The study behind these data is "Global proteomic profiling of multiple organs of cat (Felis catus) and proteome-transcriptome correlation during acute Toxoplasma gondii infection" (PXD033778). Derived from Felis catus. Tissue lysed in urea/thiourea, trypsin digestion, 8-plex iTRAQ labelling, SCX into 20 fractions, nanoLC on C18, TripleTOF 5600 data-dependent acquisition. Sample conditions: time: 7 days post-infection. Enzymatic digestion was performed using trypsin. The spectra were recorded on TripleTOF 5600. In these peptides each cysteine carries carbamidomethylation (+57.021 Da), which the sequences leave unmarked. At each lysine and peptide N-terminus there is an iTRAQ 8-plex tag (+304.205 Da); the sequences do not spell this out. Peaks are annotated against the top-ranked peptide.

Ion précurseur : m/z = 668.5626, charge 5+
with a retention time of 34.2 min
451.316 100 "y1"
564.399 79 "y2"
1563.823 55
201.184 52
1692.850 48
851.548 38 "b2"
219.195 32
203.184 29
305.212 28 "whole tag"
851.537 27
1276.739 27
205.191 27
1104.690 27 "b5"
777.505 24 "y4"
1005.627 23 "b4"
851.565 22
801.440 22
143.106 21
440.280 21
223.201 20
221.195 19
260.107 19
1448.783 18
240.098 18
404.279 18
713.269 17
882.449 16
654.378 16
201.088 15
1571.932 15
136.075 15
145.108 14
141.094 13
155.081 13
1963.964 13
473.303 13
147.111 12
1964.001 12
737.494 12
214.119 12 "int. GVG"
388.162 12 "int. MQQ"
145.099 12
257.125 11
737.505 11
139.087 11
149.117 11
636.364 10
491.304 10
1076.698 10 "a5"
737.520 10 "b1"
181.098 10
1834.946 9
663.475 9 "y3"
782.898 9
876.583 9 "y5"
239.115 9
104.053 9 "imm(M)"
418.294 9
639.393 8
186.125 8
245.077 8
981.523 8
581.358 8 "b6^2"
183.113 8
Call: KNPGVGNGDDEAAELMQQVNVLK 0.90
Theoretical neutral mass: 3337.8068 Da; Error: -9.0 ppm; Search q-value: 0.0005; Protein match: End-binding protein 1 (MAPRE1, A0ABI7ZAR0); Measured neutral mass: 3337.777 Da